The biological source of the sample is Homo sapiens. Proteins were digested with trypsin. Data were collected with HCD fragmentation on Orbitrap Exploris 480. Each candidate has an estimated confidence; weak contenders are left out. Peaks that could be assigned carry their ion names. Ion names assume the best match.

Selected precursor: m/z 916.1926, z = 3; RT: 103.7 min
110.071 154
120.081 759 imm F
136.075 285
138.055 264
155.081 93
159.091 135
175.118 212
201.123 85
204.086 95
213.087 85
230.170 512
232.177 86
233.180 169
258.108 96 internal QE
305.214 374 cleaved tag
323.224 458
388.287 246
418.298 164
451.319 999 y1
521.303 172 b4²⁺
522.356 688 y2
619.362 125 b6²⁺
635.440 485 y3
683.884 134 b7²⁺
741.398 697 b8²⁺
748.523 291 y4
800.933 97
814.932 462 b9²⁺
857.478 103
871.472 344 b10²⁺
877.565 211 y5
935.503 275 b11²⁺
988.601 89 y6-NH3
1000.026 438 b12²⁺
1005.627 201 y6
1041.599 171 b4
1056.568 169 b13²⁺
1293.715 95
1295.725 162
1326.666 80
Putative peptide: [+304.2071]-SC[+57.0215]GK[+304.2071]PVEDFIQELLAK[+304.2071], confident, 99%
Modifications: a TMTpro tag on the N-terminus, carbamidomethylation on C2, a TMTpro tag on K4 and a TMTpro tag on K16
Formula: C105[13C]21H207N23[15N]6O35S
Error: +0.1 ppm
Intensity explained: 67%
Bond coverage: 11 of 15
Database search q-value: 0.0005
Source protein: Protein phosphatase 1 regulatory subunit 14A (PPP1R14A, Q96A00)
Location: 99-114